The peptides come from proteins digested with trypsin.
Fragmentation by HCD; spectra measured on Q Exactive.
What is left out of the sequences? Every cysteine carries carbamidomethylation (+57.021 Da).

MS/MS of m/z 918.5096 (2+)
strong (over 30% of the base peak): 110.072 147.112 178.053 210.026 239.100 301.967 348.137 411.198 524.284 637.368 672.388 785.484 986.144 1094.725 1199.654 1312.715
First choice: TTAHLIIADDLPVDTLK (0.90)
Precursor neutral mass: 1835.005 Da
Order not fixed by the main ion series: T1-H4, I7-D10, P12-L16
Annotation: 147.112 y1; 672.388 y6; 785.484 y7; 1199.654 y11; 1312.715 y12; 411.198 b4; 524.284 b5; 637.368 b6; 110.072 imm H